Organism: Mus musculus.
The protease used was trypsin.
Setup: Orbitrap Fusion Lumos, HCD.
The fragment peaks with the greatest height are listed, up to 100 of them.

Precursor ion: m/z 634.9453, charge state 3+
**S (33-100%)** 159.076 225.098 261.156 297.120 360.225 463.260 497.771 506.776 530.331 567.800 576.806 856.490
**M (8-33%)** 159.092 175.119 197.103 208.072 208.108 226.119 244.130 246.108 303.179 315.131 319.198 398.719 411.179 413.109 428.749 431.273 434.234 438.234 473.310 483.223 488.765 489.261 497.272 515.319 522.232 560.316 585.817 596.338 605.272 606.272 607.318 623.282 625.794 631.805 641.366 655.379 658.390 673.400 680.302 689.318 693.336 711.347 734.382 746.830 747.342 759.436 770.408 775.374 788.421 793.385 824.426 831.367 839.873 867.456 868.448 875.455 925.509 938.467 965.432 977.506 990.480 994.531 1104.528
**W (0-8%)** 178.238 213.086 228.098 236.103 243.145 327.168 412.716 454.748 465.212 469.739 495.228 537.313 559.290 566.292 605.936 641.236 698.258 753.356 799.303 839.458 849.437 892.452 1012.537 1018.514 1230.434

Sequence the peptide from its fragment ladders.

Converting the precursor at m/z 634.9453 (3+) to neutral mass gives 1901.814 Da.

y ions read from the C-terminal end; the starting point is water plus a proton (19.018):
y1 175.119: +156.101 = R
y? 303.179: +128.060 = a gap, perhaps Q, or A + G
y? 431.273: +128.094 = K
y? 560.316: +129.043 = E
y? 673.400: +113.084 = L/I
y? 788.421: +115.021 = D
y? 875.455: +87.034 = S
y? 990.480: +115.025 = D
y? 1104.528: +114.048 = N
Intact peptide (MH+) less the final y ion: 798.29 = an unassigned stretch

With a proton (1.007) as the starting point, the b ladder from the N-terminus reads:
b2 225.098: +224.091 = a gap, perhaps H + S
b3 411.179: +186.081 = W
b5 641.236: +230.057 = tentatively D + D
b6 698.258: +57.022 = G
b7 799.303: +101.045 = T
b? 1230.434: +431.131 = an unassigned stretch

These singly charged ions give only part of the sequence: [224.091 Da]W[230.057 Da]GTNDSDLEK[128.060 Da]R. Leu and Ile weigh the same, so both are written L.

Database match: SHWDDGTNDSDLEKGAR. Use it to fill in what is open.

SH weighs 224.091, for the gap of 224.091.
DD weighs 230.054, for the gap of 230.057.
GA weighs 128.059, for the gap of 128.060.
The whole peptide comes to 1901.814 Da, against 1901.814 measured.

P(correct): 0.99
Peak identities: Imm-W = 159.092 | y1 = 175.119 | a2 = 197.103 | b2 = 225.098 | y3 = 303.179 | b3 = 411.179 | y4 = 431.273 | y8^2 = 438.234 | y5 = 560.316 | y16^3 = 605.936 | y16^3 13C = 606.272 | y12-NH3^2 = 623.282 | y12^2 = 631.805 | b5 = 641.236 | y6 = 673.400 | y13^2 = 689.318 | b6 = 698.258 | y14^2 = 746.830 | y7-H2O = 770.408 | y7 = 788.421 | b7 = 799.303 | y15^2 = 839.873 | y8 = 875.455 | y9 = 990.480 | y10 = 1104.528 | b11 = 1230.434